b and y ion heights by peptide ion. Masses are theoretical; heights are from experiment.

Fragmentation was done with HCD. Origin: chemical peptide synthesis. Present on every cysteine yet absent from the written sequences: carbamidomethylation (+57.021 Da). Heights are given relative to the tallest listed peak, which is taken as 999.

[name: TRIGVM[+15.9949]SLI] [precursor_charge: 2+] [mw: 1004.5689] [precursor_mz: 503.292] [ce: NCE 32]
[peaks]
132.10   242 y1
245.19   82 y2
258.16   83 b2
264.17   19 b5^2
337.69   256 b6^2
371.24   34 b3
381.20   190 b7^2
428.26   48 b4
437.74   15 b8^2
479.25   5 y4
527.33   429 b5
674.37   335 b6
761.40   999 b7
874.48   270 b8
//

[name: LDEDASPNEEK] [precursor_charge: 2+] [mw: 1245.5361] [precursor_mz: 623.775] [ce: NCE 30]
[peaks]
147.11   52 y1
229.12   800 b2
276.16   96 y2
308.65   37 y5^2
352.17   24 y6^2
358.16   132 b3
387.69   5 y7^2
405.20   57 y3
445.20   7 y8^2
473.19   133 b4
509.72   8 y9^2
519.24   57 y4
544.22   52 b5
567.23   14 y10^2
616.29   999 y5
631.26   38 b6
703.33   786 y6
774.36   579 y7
889.39   615 y8
971.40   6 b9
1018.43   688 y9
1133.46   559 y10
//

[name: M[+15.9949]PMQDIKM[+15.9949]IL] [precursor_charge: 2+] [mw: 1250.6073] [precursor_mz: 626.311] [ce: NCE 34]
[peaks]
132.10   617 y1
245.10   697 b2
245.19   710 y2
376.14   554 b3
392.22   306 y3
619.22   459 b5
732.31   847 b6
748.43   227 y6
860.40   999 b7
876.49   250 y7
//

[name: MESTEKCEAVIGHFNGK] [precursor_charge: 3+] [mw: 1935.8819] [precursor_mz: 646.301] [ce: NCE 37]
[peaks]
147.11   342 y1
204.13   297 y2
261.09   495 b2
318.18   395 y3
330.17   140 y6^2
386.71   116 y7^2
465.25   470 y4
602.30   423 y5
659.33   999 y6
772.41   640 y7
871.48   126 y8
942.52   79 y9
1066.42   260 b9
1071.56   103 y10
1231.59   104 y11
//

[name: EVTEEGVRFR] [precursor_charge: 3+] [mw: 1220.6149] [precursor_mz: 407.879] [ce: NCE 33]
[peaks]
175.12   131 y1
229.12   16 b2
239.65   9 y3^2
289.18   8 y4^2
317.69   247 y5^2
322.19   65 y2
382.21   370 y6^2
446.74   438 y7^2
478.29   17 y3
497.26   999 y8^2
546.79   50 y9^2
634.38   18 y5
763.42   19 y6
892.46   5 y7
//

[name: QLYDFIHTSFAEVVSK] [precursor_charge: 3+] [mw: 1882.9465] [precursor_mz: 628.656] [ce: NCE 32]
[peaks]
147.11   329 y1
234.14   999 y2
242.15   177 b2
333.21   330 y3
390.22   13 y7^2
405.21   33 b3
432.28   254 y4
552.79   738 y10^2
561.32   154 y5
609.33   281 y11^2
632.36   222 y6
667.31   16 b5
682.86   330 y12^2
740.38   505 y13^2
779.43   228 y7
821.91   434 y14^2
866.46   427 y8
869.43   27 b15^2
878.45   59 y15^2
967.51   604 y9
1104.57   308 y10
//

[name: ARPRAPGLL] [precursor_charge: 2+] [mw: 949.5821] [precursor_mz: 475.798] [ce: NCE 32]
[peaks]
132.10   200 y1
228.15   214 b2
241.15   75 b4^2
245.19   84 y2
276.67   66 b5^2
302.21   9 y3
325.20   32 b3
353.71   97 b7^2
362.23   44 y7^2
399.26   136 y4
410.25   113 b8^2
440.28   57 y8^2
470.30   53 y5
481.30   38 b4
552.34   28 b5
626.40   17 y6
723.45   999 y7
//

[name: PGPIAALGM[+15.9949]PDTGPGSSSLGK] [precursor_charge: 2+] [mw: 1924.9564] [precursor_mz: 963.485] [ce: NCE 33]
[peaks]
147.11   182 y1
155.08   420 b2
204.13   397 y2
252.13   223 b3
317.22   173 y3
365.22   777 b4
404.25   169 y4
436.26   754 b5
491.28   156 y5
507.29   799 b6
578.31   68 y6
620.38   396 b7
677.40   159 b8
732.39   436 y8
789.41   469 y9
824.43   249 b9
886.45   91 y19^2
890.46   503 y10
1102.54   999 y12
1194.58   620 b13
1249.57   68 y13
1306.59   343 y14
1419.68   139 y15
1490.72   185 y16
1561.75   153 y17
//

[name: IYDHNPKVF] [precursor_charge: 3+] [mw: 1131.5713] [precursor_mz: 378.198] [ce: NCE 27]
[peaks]
166.09   508 y1
245.65   59 y4^2
265.15   273 y2
277.15   38 b2
371.21   385 y6^2
393.25   97 y3
428.72   428 y7^2
490.30   371 y4
510.25   999 y8^2
604.35   171 y5
741.40   77 y6
856.43   59 y7
//

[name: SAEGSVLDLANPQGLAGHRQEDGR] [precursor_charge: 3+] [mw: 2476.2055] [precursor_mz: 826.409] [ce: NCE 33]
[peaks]
159.08   223 b2
175.12   76 y1
232.14   500 y2
288.12   71 b3
345.14   62 b4
347.17   47 y3
432.17   62 b5
477.73   18 y8^2
531.24   50 b6
598.30   52 y11^2
604.27   31 y5
644.33   19 b7
710.86   479 y13^2
759.35   91 b8
760.37   48 y6
767.88   319 y14^2
803.40   463 y15^2
859.43   18 b18^2
859.94   642 y16^2
872.44   16 b9
917.45   809 y17^2
973.99   999 y18^2
1023.53   290 y19^2
1067.04   165 y20^2
1095.55   290 y21^2
1152.05   22 b23^2
1160.08   63 y22^2
//

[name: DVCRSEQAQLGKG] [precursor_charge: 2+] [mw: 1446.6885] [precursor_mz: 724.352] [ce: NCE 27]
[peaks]
204.13   298 y2
215.10   46 b2
261.16   638 y3
374.24   371 y4
438.19   61 b7^2
473.71   204 b8^2
502.30   89 y5
531.23   65 b4
537.74   246 b9^2
573.34   130 y6
594.28   140 b10^2
617.30   88 y11^2
618.27   34 b5
622.79   55 b11^2
666.84   534 y12^2
686.84   109 b12^2
701.39   87 y7
747.31   213 b6
830.44   11 y8
875.37   255 b7
917.47   51 y9
946.40   372 b8
1073.57   18 y10
1074.46   876 b9
1187.55   999 b10
1233.60   28 y11
1244.57   741 b11
//

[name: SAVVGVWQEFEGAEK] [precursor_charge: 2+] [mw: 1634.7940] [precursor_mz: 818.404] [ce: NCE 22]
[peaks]
147.11   106 y1
159.08   97 b2
258.14   999 b3
276.16   103 y2
347.19   31 y3
357.21   454 b4
404.21   148 y4
414.23   480 b5
513.30   531 b6
533.26   117 y5
562.26   49 y9^2
680.33   171 y6
689.84   699 y12^2
699.38   152 b7
739.37   249 y13^2
827.44   62 b8
937.43   370 y8
956.48   90 b9
1103.55   49 b10
1123.51   981 y9
1222.57   228 y10
1232.59   64 b11
1279.60   948 y11
1378.66   228 y12
//

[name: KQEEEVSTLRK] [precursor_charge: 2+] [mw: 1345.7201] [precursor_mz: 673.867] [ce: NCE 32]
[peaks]
257.16   141 b2
386.20   145 b3
600.81   484 b10^2
604.38   253 y5
609.82   914 y10^2
644.29   146 b5
703.45   214 y6
832.49   204 y7
961.53   366 y8
1090.57   999 y9
1218.63   526 y10
//

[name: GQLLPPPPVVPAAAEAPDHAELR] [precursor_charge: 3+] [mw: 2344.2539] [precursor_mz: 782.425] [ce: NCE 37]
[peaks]
175.12   73 y1
186.09   999 b2
288.20   156 y2
299.17   658 b3
313.17   38 y5^2
412.26   23 b4
417.25   15 y3
419.21   112 y7^2
454.73   81 y8^2
488.28   91 y4
554.77   13 y10^2
590.29   25 y11^2
625.34   432 y5
674.34   117 y13^2
703.41   26 b7
723.87   35 y14^2
740.37   34 y6
800.47   13 b8
821.93   34 y16^2
837.42   275 y7
870.46   338 y17^2
908.46   134 y8
918.98   132 y18^2
929.50   14 b19^2
967.51   96 y19^2
1037.50   63 y9
1108.54   72 y10
1179.58   47 y11
1250.61   20 y12
1347.67   482 y13
1446.73   49 y14
1545.80   18 y15
1642.85   66 y16
1739.91   86 y17
//